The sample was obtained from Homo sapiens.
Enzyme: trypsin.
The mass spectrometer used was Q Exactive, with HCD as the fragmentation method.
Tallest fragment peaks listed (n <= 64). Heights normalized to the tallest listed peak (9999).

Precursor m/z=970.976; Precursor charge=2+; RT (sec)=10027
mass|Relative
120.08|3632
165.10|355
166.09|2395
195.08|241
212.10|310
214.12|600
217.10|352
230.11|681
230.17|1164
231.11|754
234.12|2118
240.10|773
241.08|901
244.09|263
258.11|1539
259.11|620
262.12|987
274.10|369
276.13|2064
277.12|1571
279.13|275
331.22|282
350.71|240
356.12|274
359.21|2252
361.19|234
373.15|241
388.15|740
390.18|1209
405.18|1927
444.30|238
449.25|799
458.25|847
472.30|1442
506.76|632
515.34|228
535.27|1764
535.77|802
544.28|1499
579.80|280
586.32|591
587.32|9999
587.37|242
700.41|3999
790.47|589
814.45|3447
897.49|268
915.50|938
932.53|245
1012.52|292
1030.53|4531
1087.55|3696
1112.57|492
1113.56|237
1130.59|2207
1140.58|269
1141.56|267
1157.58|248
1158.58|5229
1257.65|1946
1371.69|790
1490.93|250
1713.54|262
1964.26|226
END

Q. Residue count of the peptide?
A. The peptide is 15 residues long.

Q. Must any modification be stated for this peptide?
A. Yes, it bears a TMT 6/10/11-plex tag on the N-terminus.

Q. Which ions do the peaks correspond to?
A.
166.09 → y1 +F
359.21 → b1 +[+229.1629]-E
472.30 → b2 +L
587.32 → b3 +D
700.41 → b4 +I
814.45 → b5 +N
915.50 → b6 +T
1030.53 → b7 +D
1087.55 → b8 +G
1158.58 → b9 +A
1257.65 → b10 +V
1371.69 → b11 +N
277.12 → y2-H2O
405.18 → y3-H2O
897.49 → b6-H2O
1012.52 → b7-H2O
1140.58 → b9-H2O
1141.56 → b9-NH3
331.22 → a1
444.30 → a2
1130.59 → a9
214.12 → int. VN
230.11 → int. QE-CO
234.12 → int. NF-CO
240.10 → int. QE-H2O
244.09 → int. DGA
258.11 → int. QE
262.12 → int. NF
274.10 → int. TDG
276.13 → int. FQ
361.19 → int. VNF
388.15 → int. NTDG
390.18 → int. NFQ
120.08 → imm. F
230.17 → cleaved tag

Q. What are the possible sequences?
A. [+229.1629]-ELDINTDGAVNFQEF
Probability correct: 99%
Other possibilities: nothing close

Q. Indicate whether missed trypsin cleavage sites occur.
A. It has none.